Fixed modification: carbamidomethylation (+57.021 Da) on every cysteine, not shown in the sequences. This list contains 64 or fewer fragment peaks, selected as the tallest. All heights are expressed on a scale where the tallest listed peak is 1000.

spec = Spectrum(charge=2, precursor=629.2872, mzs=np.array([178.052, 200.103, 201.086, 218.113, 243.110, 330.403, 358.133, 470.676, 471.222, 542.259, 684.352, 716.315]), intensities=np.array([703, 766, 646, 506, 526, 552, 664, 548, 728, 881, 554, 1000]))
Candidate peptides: {"NQDLAPNSAEQA": "highly likely"}
Monoisotopic mass: 1256.5633 Da
Backbone bonds with an ion: 5 of 11
From protein: Interleukin enhancer-binding factor 2 (ILF2, Q12905)
Position in protein: 61-72
Species: Homo sapiens
Residues whose order the peaks leave open: N1-Q2, P6-E10, Q11-A12
Explained peaks: 200.103 (y2-H2O), 201.086 (y2-NH3), 218.113 (y2), 243.110 (b2), 358.133 (b3), 471.222 (b4), 542.259 (b5), 716.315 (y7)

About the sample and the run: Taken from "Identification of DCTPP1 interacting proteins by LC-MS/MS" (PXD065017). The sample was obtained from Homo sapiens. Sample conditions: strain: HTR-8/SVneo; material: cell lysate; treatment: anti-HA immunoprecipitation; extract: anti-HA immunoprecipitate, in-gel tryptic digest. Enzyme used for proteolysis: trypsin. For these measurements the instrument was Orbitrap Eclipse. Fragment peaks have been charge-reduced to 1+ wherever their charge could be determined.